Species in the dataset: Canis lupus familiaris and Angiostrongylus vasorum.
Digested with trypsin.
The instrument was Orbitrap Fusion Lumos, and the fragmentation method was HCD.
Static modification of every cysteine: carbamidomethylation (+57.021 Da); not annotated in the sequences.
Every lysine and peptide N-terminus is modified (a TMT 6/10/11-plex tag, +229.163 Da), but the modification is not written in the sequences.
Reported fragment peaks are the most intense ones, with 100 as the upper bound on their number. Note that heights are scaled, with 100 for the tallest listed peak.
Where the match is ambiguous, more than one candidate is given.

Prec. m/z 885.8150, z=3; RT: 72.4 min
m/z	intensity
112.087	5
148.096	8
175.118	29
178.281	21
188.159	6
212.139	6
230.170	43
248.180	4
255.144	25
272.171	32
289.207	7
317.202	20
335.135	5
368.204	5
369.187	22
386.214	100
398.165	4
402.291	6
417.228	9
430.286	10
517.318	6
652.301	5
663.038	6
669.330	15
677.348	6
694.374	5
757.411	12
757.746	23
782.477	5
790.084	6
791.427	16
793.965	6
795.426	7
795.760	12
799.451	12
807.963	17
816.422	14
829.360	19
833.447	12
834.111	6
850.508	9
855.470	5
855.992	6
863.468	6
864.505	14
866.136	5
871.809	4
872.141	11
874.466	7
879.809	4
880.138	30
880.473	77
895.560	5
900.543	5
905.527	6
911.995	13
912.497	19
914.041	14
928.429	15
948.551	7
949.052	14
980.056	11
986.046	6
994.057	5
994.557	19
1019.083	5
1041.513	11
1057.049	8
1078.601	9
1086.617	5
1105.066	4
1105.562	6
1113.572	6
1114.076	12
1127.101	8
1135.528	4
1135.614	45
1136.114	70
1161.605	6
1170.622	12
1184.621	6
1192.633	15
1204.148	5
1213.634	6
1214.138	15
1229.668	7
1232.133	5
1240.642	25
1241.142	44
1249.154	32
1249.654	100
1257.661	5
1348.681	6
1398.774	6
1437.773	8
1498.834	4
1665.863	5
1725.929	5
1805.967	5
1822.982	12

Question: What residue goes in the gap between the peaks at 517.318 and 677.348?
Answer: Delta = 160.030; match: cysteine (C) with carbamidomethylation (residue mass 160.031).

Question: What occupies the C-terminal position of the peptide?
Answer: R = arginine.

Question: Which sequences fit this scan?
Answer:
1. SLSCRPPMVKLVCPADNPR - 99%

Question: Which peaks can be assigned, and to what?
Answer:
ion	m/z
immonium R-NH3	112.087
y1	175.118
whole tag	230.170
y2-NH3	255.144
y2	272.171
a1	289.207
b1	317.202
y3-H2O	368.204
y3-NH3	369.187
y3	386.214
internal-PADN	398.165
a2	402.291
b5 2+	417.228
b2	430.286
b3	517.318
y6-NH3	652.301
y6	669.330
b4	677.348
internal-PPMVK	782.477
b10-NH3 2+	799.451
b10 2+	807.963
b5-NH3	816.422
y7	829.360
b5	833.447
b11-NH3 2+	855.992
y13 2+	863.468
b11 2+	864.505
prec-H2O 3+	879.809
prec-NH3 3+	880.138
prec-NH3 3+ iso1	880.473
internal-PPMVKL	895.560
b12-NH3 2+	905.527
y14 2+	911.995
b6-H2O	912.497
b12 2+	914.041
y8	928.429
b13 2+	994.057
y9	1041.513
y17-NH3 2+	1105.066
y17-NH3 2+ iso1	1105.562
y17 2+	1113.572
y17 2+ iso1	1114.076
b16-NH3 2+	1127.101
b16 2+	1135.614
b16 2+ iso1	1136.114
y18-NH3 2+	1161.605
b17 2+	1192.633
a9	1229.668
b9-NH3	1240.642
b9	1257.661
y10	1398.774
y13	1725.929
y14-NH3	1805.967
y14	1822.982

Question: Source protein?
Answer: von Willebrand factor (VWF, Q28295, Canis lupus), residues 764 to 782; number of other genes with the same peptide: 1.

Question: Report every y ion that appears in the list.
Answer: y1, y2, y3, y6, y7, y8, y9, y10, y13, y14 and y17.